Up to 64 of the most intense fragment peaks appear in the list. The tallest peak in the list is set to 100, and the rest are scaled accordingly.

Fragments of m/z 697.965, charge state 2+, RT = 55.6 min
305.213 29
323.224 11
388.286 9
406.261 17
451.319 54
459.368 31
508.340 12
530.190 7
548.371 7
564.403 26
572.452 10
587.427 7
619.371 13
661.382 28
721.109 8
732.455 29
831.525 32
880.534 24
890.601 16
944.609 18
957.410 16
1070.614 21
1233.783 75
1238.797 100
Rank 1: (tmtpro)-TVNLVLK(tmtpro)
Estimated confidence: 99%
From protein: Dystonin (DST, Q03001); Residues: 1173-1179; Measured neutral mass: 1393.915 Da; Order not shown by the fragments: none
Fragment annotation:
305.213 29 intact tag
323.224 11 unassigned
388.286 9 unassigned
406.261 17 b1+
451.319 54 y1+
459.368 31 unassigned
508.340 12 unassigned
530.190 7 unassigned
548.371 7 unassigned
564.403 26 y2+
572.452 10 unassigned
587.427 7 unassigned
619.371 13 b3+
661.382 28 unassigned
721.109 8 unassigned
732.455 29 b4+
831.525 32 b5+
880.534 24 unassigned
890.601 16 y5+
944.609 18 b6+
957.410 16 unassigned
1070.614 21 unassigned
1233.783 75 unassigned
1238.797 100 unassigned

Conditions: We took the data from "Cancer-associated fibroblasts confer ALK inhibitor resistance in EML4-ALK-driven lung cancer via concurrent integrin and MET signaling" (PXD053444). Organism of origin: Homo sapiens. Recorded for this sample: run type: fraction series; extract: whole proteome (no phospho-enrichment); tmt channels: vehicle (DMSO) or ALK inhibitor (AL1), monoculture or coculture with fibroblasts, 4 replicates each; fraction: 01. Protease used: trypsin. Data were collected on Q Exactive.